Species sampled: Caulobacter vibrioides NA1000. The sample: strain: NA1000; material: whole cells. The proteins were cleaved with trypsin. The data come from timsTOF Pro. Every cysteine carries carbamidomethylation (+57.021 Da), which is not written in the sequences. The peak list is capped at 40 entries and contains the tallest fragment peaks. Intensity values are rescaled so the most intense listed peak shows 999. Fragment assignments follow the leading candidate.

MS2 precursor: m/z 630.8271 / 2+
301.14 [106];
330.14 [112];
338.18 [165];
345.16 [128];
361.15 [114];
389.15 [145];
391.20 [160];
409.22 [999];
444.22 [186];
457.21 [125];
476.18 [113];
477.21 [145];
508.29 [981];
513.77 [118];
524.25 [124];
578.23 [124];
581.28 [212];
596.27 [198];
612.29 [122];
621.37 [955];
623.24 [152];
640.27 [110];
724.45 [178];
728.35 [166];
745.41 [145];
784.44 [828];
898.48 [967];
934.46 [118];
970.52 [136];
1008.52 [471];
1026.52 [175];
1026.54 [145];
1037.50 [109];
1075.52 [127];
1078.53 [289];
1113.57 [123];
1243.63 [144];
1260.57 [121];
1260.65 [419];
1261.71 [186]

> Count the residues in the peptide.
Peptide length = 10 residues.

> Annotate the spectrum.
338.18 → y(2)
409.22 → y(3)
508.29 → y(4)
621.37 → y(5)
784.44 → y(6)
898.48 → y(7)
1026.54 → y(8)
513.77 → y(8)²⁺
1113.57 → y(9)
477.21 → b(4)
640.27 → b(5)
345.16 → b(3)-H2O
623.24 → b(5)-NH3
330.14 → int. SQN
391.20 → int. NYL

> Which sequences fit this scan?
FSQNYLVAYR (0.90)
Further peaks fit a co-eluting peptide: TELDHPQHRPNVGVVLFHPDGR (4+), giving y(4) 444.22, y(5) 581.28, b(5) 596.27, y(6) 728.35